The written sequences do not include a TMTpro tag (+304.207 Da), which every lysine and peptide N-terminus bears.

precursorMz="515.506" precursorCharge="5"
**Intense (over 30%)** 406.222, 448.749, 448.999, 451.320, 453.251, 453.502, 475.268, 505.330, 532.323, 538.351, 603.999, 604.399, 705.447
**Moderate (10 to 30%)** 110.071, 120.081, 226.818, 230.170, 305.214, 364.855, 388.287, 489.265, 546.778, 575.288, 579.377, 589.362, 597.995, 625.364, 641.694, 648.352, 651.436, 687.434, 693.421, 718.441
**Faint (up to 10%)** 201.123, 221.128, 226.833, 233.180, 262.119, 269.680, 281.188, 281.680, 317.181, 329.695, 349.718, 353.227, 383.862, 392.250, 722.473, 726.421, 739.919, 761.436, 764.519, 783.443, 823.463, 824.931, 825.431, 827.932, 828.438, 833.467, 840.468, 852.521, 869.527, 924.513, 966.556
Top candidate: LGGGHGGHN(+0.98)GLKDIISK (0.99)
PTMs: deamidation on N9
Theoretical neutral mass: 2572.4907 Da
Intensity explained: 39%
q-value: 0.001
Residues whose order the peaks leave open: L1-G4, L11-D13
Explained peaks: imm(H) = 110.071 | y2 2+ = 269.680 | intact tag = 305.214 | b9 3+ = 364.855 | b10 3+ = 383.862 | y1 = 451.320 | b8 2+ = 489.265 | y2 = 538.351 | b9 2+ = 546.778 | b10 2+ = 575.288 | b4 = 589.362 | b13 3+ = 603.999 | b14 3+ = 641.694 | y3 = 651.436 | int N(+0.98)GLK = 718.441 | b5 = 726.421 | y4 = 764.519 | b6 = 783.443 | b7 = 840.468

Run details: Protein digestion was performed with trypsin. The data come from Orbitrap Fusion Lumos.